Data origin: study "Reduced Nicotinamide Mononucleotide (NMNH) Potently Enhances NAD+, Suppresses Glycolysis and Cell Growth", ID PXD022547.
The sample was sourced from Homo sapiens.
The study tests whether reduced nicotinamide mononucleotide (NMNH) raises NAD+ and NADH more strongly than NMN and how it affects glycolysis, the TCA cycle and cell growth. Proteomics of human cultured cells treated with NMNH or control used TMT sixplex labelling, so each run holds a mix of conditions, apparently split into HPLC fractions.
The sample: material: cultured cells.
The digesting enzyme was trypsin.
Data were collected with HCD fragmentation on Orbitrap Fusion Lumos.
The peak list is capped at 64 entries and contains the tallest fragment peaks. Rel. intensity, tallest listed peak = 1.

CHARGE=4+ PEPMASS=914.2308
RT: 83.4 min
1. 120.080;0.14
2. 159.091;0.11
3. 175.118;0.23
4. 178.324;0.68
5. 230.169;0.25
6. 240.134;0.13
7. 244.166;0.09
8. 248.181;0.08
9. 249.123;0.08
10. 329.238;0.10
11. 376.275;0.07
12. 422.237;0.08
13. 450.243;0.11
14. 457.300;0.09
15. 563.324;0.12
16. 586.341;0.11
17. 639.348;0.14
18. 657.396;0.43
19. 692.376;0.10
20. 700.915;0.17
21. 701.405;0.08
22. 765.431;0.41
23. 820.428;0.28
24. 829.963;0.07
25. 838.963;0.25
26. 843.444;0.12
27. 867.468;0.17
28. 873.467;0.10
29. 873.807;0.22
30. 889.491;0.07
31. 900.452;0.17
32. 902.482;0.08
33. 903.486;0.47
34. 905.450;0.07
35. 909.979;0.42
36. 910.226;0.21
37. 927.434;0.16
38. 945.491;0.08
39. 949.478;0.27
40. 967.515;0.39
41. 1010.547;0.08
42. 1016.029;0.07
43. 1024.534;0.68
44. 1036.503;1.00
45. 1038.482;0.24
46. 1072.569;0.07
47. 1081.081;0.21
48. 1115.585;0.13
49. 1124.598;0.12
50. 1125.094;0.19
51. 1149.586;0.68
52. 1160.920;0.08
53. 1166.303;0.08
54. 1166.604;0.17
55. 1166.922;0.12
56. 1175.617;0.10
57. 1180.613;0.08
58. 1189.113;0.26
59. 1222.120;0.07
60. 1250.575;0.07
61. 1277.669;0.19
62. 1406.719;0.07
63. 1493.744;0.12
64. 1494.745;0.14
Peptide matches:
#1 VQEQELK[+229.1629]SEFEQNLSEK[+229.1629]LSEQELQFR: 90%
Modified residues: a TMT 6/10/11-plex tag on K7 and a TMT 6/10/11-plex tag on K17 | Molecular formula: C154[13C]8H259N39[15N]2O54 | Precursor mass error: -1.3 ppm | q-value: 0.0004 | Source protein: MICOS complex subunit MIC60 (IMMT, Q16891) | Location: 500-525 | Stretches of unproven order: V1-S8, E9-K17, Q24-F25
Ions assigned: 120.080 immonium F | 175.118 y(1) | 230.169 whole tag | 450.243 y(3) | 563.324 y(4) | 586.341 b(8)++ | 692.376 y(5) | 820.428 y(6) | 873.467 b(18)+++ | 873.807 b(18)+++ isotope | 902.482 b(19)+++ | 909.979 parent-NH3++++ | 910.226 parent-NH3++++ isotope | 945.491 b(20)+++ | 949.478 y(7) | 1036.503 y(8) | 1149.586 y(9)